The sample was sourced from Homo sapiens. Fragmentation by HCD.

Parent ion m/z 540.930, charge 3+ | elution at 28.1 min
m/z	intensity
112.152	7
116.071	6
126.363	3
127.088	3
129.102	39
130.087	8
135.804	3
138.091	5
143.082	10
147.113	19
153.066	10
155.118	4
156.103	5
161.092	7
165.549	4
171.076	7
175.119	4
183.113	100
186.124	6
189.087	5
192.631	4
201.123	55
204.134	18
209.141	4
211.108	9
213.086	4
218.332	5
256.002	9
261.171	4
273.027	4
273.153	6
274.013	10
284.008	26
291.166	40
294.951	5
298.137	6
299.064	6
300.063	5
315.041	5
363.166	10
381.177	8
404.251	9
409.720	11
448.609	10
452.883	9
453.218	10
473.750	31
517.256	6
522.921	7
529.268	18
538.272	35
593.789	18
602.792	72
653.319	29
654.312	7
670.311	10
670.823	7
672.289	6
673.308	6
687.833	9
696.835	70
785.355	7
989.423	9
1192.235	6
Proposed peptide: EVSTEEQREEISGK
Confidence in the match: 0.99
Mods: none; Theoretical neutral mass: 1619.7639 Da; Backbone bonds with an ion: 10 of 13; Precursor neutral mass: 1619.768 Da; Order not fixed by the main ion series: E1-V2, R8-E10
Peak identities:
| m/z | ion |
|---|---|
| 129.102 | y1-H2O |
| 130.087 | y1-NH3 |
| 147.113 | y1 |
| 161.092 | internal ST-CO |
| 171.076 | internal ST-H2O |
| 186.124 | y2-H2O |
| 189.087 | internal ST |
| 201.123 | a2 |
| 204.134 | y2 |
| 211.108 | b2-H2O |
| 273.153 | y3-H2O |
| 291.166 | y3 |
| 298.137 | b3-H2O |
| 404.251 | y4 |
| 409.720 | y7 2+ |
| 473.750 | y8 2+ |
| 529.268 | y9-H2O 2+ |
| 538.272 | y9 2+ |
| 593.789 | y10-H2O 2+ |
| 602.792 | y10 2+ |
| 653.319 | y11 2+ |
| 687.833 | y12-H2O 2+ |
| 696.835 | y12 2+ |